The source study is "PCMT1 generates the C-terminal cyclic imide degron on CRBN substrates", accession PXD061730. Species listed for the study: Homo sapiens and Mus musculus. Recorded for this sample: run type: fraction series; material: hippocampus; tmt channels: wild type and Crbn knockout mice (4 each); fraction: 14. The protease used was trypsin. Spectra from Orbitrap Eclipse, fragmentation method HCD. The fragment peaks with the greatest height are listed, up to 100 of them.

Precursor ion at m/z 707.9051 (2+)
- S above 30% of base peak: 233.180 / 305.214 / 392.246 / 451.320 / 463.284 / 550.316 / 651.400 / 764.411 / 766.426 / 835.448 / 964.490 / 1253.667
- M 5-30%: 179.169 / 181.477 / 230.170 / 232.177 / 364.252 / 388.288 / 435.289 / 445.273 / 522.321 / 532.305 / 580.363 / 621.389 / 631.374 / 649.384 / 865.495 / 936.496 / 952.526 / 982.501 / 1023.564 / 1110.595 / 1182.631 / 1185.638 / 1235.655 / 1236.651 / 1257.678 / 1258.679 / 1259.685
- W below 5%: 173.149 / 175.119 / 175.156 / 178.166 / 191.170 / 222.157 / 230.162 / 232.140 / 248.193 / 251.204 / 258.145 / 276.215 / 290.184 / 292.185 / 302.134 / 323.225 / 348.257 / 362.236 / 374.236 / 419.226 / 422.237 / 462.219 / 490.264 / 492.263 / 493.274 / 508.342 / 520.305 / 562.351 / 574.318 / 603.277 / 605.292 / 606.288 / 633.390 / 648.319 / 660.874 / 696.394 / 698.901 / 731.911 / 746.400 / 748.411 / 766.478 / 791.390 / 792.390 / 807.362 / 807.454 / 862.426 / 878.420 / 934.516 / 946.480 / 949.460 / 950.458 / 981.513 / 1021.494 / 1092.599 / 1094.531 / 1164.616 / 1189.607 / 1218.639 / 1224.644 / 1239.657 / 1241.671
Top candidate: (+304.21)-SASVDAEK(+304.21) - very strong, 99%
Modified residues: a TMTpro tag on the N-terminus and a TMTpro tag on K8
Chemical formula: C48[13C]14H105N11[15N]4O21
Monoisotopic mass: 1413.7961 Da
Matched intensity: 62%
Backbone bonds with an ion: 7 of 7
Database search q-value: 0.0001
Peak identities: internal-ASV = 258.145; internal-SVD = 302.134; whole tag = 305.214; a1 = 364.252; b1 = 392.246; a2 = 435.289; b2-H2O = 445.273; y1 = 451.320; b2 = 463.284; a3 = 522.321; b3-H2O = 532.305; b3 = 550.316; y2-H2O = 562.351; y2 = 580.363; a4 = 621.389; b4-H2O = 631.374; y3-H2O = 633.390; b4 = 649.384; y3 = 651.400; parent-H2O++ = 698.901; b5-H2O = 746.400; y4-H2O = 748.411; b5 = 764.411; y4 = 766.426; a6 = 807.454; b6 = 835.448; y5 = 865.495; y6-H2O = 934.516; a7 = 936.496; b7-H2O = 946.480; y6 = 952.526; b7 = 964.490; y7 = 1023.564